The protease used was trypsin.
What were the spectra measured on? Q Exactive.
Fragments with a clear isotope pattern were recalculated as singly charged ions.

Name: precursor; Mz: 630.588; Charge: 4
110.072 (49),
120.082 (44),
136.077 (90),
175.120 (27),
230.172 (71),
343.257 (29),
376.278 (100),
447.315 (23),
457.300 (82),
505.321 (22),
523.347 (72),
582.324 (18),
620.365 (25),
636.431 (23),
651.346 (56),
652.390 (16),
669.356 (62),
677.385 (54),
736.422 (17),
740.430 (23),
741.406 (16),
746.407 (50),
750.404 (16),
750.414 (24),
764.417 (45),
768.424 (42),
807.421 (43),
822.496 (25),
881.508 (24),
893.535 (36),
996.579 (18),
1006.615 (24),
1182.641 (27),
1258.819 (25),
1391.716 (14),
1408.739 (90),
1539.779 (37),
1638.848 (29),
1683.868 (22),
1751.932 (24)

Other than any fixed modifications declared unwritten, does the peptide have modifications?
Yes. Modification(s): a TMT 6/10/11-plex tag on the N-terminus.

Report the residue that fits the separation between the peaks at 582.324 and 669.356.
Observed 87.032, residue mass 87.032, matched to serine (S).

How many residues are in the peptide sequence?
Length: 20 residues.

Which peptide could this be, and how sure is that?
(+229.16)-HTNSVLVMPEGEVRPWPVSR
P(correct): 99%

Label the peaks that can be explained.
imm H: 110.072
y1: 175.120
cleaved tag: 230.172
b3: 582.324
b4-H2O: 651.346
b4: 669.356
a5: 740.430
y6: 741.406
b5-H2O: 750.414
b5: 768.424
b6: 881.508
y8: 996.579
y10: 1182.641
y12-NH3: 1391.716
y12: 1408.739
y13: 1539.779
y14: 1638.848
y15: 1751.932

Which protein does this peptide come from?
Uncharacterized conserved protein (H16_A2268, Q0K9F6), residues 29 to 48.

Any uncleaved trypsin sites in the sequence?
None present.